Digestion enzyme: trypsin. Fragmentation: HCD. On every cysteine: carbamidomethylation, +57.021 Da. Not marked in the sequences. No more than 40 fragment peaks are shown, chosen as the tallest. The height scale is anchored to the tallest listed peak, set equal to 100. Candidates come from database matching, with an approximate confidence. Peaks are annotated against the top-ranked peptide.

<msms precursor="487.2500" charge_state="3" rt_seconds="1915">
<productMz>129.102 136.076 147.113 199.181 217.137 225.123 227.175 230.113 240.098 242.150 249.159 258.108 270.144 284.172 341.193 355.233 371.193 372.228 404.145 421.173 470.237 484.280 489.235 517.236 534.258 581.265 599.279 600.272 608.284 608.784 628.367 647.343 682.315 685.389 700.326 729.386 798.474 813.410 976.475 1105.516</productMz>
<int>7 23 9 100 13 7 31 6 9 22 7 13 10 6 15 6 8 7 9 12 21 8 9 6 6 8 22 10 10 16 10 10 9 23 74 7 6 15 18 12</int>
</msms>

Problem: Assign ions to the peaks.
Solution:
* 129.102 = y1-H2O
* 136.076 = Y immonium
* 147.113 = y1
* 199.181 = a2
* 227.175 = b2
* 230.113 = int. QE-CO
* 240.098 = int. QE-H2O
* 242.150 = int. LQ
* 258.108 = int. QE
* 284.172 = y2
* 341.193 = y3
* 355.233 = b3
* 371.193 = int. LQE
* 421.173 = int. QEY
* 470.237 = y4
* 484.280 = b4
* 534.258 = int. LQEY
* 581.265 = y5-H2O
* 599.279 = y5
* 608.284 = y10-H2O++
* 608.784 = y10-NH3++
* 647.343 = b5
* 682.315 = y6-H2O
* 700.326 = y6
* 813.410 = y7
* 976.475 = y8
* 1105.516 = y9

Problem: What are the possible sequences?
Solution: ILQEYITQ[Deamidated]EGHK
Assignment confidence: 99%

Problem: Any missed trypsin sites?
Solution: No site was missed.